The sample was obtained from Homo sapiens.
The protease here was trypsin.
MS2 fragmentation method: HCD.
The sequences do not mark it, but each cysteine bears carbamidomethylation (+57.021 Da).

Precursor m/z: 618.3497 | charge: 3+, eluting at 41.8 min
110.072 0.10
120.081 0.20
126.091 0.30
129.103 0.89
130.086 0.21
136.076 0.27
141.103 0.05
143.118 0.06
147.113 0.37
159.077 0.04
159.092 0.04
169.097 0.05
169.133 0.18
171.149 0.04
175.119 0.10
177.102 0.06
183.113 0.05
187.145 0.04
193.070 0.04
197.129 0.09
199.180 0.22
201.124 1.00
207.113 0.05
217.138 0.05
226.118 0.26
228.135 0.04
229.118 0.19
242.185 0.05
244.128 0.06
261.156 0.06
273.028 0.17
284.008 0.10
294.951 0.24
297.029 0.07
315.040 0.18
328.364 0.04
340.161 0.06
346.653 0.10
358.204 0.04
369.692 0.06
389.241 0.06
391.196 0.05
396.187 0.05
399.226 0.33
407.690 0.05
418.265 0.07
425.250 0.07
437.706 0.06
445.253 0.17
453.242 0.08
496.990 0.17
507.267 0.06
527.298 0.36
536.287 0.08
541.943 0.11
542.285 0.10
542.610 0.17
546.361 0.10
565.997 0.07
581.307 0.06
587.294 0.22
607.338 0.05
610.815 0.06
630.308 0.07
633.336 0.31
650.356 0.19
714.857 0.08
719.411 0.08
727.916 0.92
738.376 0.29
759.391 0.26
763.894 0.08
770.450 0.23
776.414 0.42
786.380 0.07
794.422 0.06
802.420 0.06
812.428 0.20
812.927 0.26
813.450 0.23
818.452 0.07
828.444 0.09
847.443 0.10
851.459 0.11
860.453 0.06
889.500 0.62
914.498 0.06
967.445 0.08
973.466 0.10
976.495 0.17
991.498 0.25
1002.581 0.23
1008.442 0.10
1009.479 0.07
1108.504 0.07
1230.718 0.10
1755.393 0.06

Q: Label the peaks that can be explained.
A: y1 = 147.113; y4 = 418.265; y5 = 546.361; y7 = 776.414; y8 = 889.500; y8(2+) = 445.253; y9 = 1002.581; y13(2+) = 727.916; b3 = 399.226; b6 = 738.376; b6(2+) = 369.692; b7 = 851.459; y1-H2O = 129.103; y1-NH3 = 130.086; y2-H2O = 242.185; y4-NH3(2+) = 201.124; y7-NH3 = 759.391; internal PQN = 340.161; internal PQNL = 453.242

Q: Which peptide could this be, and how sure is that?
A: [+42.0106]-DLKPQNLLIDDKGTIK (98%)